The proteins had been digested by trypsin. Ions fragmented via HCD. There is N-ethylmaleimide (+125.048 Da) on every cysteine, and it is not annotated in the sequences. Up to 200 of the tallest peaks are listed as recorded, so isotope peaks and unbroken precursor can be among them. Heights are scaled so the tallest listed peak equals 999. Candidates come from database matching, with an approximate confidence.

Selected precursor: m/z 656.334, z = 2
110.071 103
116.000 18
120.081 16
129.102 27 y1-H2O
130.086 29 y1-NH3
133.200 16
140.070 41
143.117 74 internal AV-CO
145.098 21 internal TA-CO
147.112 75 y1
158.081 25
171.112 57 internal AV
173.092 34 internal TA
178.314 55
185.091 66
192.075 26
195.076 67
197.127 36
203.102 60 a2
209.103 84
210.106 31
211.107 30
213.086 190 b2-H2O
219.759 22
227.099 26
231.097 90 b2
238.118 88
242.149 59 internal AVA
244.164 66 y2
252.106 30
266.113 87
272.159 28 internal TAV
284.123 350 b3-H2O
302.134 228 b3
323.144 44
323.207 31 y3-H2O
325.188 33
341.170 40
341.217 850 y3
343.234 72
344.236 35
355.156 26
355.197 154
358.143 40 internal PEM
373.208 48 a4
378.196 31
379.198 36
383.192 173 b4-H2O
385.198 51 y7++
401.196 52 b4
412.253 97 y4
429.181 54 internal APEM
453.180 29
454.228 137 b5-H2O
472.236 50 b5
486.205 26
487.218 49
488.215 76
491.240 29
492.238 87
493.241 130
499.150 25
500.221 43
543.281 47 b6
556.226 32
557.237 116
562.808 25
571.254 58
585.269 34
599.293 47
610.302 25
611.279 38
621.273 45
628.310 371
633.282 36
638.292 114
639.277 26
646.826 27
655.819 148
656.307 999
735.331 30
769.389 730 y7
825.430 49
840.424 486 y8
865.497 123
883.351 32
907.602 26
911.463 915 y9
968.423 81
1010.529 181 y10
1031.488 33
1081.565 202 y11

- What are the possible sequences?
  ETAVAAPEMAPPK
Probability: 99%
Runners-up: nothing close